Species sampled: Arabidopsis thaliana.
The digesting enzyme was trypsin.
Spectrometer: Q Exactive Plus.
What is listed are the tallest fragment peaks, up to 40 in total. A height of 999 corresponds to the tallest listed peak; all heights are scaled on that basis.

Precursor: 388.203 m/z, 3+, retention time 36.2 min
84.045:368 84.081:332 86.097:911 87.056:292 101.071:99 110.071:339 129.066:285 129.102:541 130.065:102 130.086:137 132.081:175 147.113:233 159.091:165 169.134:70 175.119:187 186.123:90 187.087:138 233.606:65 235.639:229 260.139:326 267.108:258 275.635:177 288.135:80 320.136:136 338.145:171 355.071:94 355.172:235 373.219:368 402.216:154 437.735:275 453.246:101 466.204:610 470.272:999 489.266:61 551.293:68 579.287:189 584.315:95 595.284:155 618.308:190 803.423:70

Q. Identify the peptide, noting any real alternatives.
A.
1. HEAQLNPPTR [0.99]

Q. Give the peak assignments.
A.
y4	470.272
immonium L/I	86.097
b4	466.204
y3	373.219
immonium E-H2O	84.045
immonium H	110.071
immonium N	87.056
b2	267.108
y4(2+)	235.639
b5	579.287
y1	175.119
b3	338.145
b3-H2O	320.136
y4-NH3	453.246
immonium Q	101.071
y5	584.315
a5	551.293
b4(2+)	233.606